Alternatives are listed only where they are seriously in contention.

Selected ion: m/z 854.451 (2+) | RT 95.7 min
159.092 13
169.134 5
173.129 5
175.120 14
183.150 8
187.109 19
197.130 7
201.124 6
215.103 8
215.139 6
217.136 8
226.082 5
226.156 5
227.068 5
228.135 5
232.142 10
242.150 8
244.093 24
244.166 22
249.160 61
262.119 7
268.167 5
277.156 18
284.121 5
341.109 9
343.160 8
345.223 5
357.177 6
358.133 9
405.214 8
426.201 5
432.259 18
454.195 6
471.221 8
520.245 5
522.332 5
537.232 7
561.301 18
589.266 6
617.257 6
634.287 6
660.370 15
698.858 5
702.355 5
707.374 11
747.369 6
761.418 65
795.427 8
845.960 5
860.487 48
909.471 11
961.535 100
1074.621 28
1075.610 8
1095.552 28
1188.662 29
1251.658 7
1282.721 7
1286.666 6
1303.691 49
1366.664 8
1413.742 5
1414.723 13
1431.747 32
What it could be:
1) YIQDNLTVTVESLGR, probability 99%
Mods: none; Matched intensity: 72%; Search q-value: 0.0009; Source protein: T-complex protein 1 subunit alpha (101742382, A0A8R2AFN9); Protein positions: 134-148; Organism: Bombyx mori
Ion assignments:
173.129  internal TV-CO
175.120  y1+
197.130  internal LT-H2O
201.124  internal TV
215.139  internal LT
228.135  internal NL
232.142  y2+
242.150  internal IQ
244.093  internal QD
249.160  a2+
277.156  b2+
343.160  internal DNL
345.223  y3+
357.177  internal IQD
405.214  b3+
432.259  y4+
471.221  internal IQDN
520.245  b4+
561.301  y5+
617.257  b5-NH3+
634.287  b5+
660.370  y6+
707.374  y13-H2O++
747.369  b6+
761.418  y7+
860.487  y8+
961.535  y9+
1074.621  y10+
1188.662  y11+
1286.666  y12-NH3+
1303.691  y12+
1413.742  y13-H2O+
1414.723  y13-NH3+
1431.747  y13+

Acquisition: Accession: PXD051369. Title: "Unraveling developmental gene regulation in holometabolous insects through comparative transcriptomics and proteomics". organism=Bombyx mori. Sample conditions: material: whole animal; time: pupa, day 3 post-pupation; stage: pupa. Peptides were produced with trypsin as the protease. MS instrument: Orbitrap Exploris 480 | fragmentation: HCD.